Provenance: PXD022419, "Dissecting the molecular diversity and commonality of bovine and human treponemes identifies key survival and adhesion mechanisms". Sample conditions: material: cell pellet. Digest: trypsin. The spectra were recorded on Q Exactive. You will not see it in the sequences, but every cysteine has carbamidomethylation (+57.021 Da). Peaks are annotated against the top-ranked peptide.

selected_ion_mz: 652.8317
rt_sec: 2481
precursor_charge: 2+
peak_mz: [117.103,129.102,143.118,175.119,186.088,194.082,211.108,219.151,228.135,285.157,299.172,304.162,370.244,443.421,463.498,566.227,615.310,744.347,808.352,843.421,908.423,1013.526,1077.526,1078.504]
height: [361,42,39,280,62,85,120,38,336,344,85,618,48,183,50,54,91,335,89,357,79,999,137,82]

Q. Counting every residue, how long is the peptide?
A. The peptide is 11 residues long.

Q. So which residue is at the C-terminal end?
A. Arginine, written R.

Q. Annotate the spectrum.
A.
y1+ 175.12
internal QG 186.09
b2-NH3+ 211.11
b2+ 228.14
b3+ 285.16
internal QGL 299.17
y2+ 304.16
y4+ 566.23
y5-CH4SO+ 615.31
y6+ 808.35
y7-CH4SO+ 843.42
y9-CH4SO+ 1013.53
y9+ 1077.53

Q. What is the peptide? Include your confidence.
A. VQGLVEIM[Oxidation]DER
How sure: confident, 99%

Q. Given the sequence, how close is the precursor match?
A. Taking 652.8294 as the calculated m/z, the error equals +3.6 ppm.

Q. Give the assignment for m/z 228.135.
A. That peak, m/z 228.135, is b2+: the first 2 residues (VQ), charge 1+.

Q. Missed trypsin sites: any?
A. Missed cleavages: none.

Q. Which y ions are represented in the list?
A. y1, y2, y4, y6 and y9.